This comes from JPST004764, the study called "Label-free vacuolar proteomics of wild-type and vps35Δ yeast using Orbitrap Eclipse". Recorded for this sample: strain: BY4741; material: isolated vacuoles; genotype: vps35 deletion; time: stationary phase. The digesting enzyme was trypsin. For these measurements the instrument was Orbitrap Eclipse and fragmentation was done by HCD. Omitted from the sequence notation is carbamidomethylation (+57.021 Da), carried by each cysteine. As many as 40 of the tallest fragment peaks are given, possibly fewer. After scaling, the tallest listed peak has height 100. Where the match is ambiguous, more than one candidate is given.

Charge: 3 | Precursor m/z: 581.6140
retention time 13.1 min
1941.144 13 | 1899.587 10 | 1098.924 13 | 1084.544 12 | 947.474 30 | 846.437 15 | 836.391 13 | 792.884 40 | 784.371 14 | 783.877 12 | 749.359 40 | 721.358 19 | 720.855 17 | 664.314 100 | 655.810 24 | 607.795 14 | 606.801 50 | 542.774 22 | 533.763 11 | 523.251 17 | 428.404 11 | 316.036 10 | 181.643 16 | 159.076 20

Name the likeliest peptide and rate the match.
#1 ASSGIN[Deamidated]GAHTDTQQNLK	confident

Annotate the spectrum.
- b2, 159.08
- y9-H2O^2, 533.76
- y9^2, 542.77
- y11^2, 606.80
- y12-NH3^2, 655.81
- y12^2, 664.31
- y13^2, 720.86
- y13^2 isotope, 721.36
- y14^2, 749.36
- y15-H2O^2, 783.88
- y15-NH3^2, 784.37
- y15^2, 792.88
- y16^2, 836.39
- y7, 846.44
- y8, 947.47
- y9, 1084.54

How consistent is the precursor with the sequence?
Expected m/z 581.6150; deviation -1.7 ppm.